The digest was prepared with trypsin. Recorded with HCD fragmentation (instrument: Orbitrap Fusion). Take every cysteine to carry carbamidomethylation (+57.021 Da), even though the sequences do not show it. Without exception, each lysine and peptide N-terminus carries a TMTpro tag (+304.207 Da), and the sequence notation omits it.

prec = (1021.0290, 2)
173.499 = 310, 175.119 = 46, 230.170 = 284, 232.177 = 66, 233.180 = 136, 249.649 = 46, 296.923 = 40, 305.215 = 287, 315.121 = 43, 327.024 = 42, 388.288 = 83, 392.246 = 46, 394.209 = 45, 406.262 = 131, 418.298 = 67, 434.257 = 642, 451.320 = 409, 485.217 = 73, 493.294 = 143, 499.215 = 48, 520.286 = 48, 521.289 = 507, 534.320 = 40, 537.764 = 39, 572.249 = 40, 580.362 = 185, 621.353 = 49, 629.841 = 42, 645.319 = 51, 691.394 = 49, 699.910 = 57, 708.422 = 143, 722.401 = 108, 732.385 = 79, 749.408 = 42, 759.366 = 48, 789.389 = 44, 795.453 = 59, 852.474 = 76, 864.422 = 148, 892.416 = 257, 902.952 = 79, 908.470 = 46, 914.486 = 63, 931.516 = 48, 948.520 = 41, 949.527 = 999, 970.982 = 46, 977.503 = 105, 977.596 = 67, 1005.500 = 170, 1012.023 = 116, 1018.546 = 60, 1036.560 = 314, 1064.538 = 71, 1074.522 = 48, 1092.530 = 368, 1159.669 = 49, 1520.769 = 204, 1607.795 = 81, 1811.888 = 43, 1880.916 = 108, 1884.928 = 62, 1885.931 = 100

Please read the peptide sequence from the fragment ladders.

The precursor ion (m/z 1021.0290, charge 2+) has a neutral mass of 2040.043 Da.

With water plus a proton (19.018) as the starting point, the y ladder from the C-terminus reads:
y1 451.320: +432.302 = K(+304.21)
y2 580.362: +129.042 = E
y3 708.422: +128.060 = Q
y4 795.453: +87.031 = S
y5 852.474: +57.021 = G
y6 949.527: +97.053 = P
y7 1036.560: +87.033 = S
y 1520.769: +484.209 = unidentified residues
y 1607.795: +87.026 = S
From the last y ion to the whole peptide (MH+): 433.26 = E with the terminal +304.21

For the b series, read from the N-terminus and start from a proton (1.007):
b1 434.257: +433.250 = E with the terminal +304.21
b2 521.289: +87.032 = S
b 732.385: +211.096 = a gap that fits N + P (order open)
b 892.416: +160.031 = C(+57.02)
b 1005.500: +113.084 = L/I
b 1092.530: +87.030 = S

So far the sequence reads ES<gap 211.096>CLSPGSQEK, with masses in place of the unread parts. L stands for leucine or isoleucine, which have the same mass.

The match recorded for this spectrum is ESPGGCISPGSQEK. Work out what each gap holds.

Gap 211.096 -> PGG (211.096)
Its calculated mass is 2040.044 Da, and the precursor gives 2040.043.

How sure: 0.99
Peak annotations:
mz,ion
451.32,y1
580.36,y2
708.42,y3
795.45,y4
852.47,y5
949.53,y6
1036.56,y7
1520.77,y12
1607.80,y13
434.26,b1
521.29,b2
732.39,b5
892.42,b6
1005.50,b7
1092.53,b8
691.39,y3-NH3
931.52,y6-H2O
1018.55,y7-H2O
1074.52,b8-H2O
406.26,a1
493.29,a2
864.42,a6
977.50,a7
1064.54,a8
1012.02,p-H2O^2
485.22,internal PGGCI
499.22,internal PGSQE
572.25,internal PGGCIS
305.22,intact tag